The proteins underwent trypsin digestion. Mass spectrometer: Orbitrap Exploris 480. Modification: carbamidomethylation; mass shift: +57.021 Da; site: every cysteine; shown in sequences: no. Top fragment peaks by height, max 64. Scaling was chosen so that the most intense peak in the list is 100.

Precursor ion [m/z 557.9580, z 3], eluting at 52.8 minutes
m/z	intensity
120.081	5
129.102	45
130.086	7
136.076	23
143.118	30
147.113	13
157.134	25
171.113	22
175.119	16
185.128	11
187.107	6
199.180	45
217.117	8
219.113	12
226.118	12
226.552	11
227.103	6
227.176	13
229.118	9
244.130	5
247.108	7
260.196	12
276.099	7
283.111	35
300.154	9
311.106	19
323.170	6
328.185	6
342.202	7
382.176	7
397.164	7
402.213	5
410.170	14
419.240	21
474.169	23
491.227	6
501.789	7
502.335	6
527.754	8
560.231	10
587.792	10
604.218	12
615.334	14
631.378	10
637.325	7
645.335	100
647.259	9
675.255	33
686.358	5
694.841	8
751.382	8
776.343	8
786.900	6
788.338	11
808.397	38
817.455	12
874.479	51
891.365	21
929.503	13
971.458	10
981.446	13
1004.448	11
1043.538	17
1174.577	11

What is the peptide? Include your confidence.
VALDVMGGDKAPEEIK, very strong, 99%

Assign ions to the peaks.
129.102 is y1-H2O; 143.118 is a2; 171.113 is b2; 1043.538 is y10; 615.334 is y5; 147.113 is y1; 260.196 is y2; 1174.577 is y11; 587.792 is y11++; 751.382 is y14++; 694.841 is y13++; 637.325 is y12++; 130.086 is y1-NH3; 786.900 is y15++; 686.358 is b7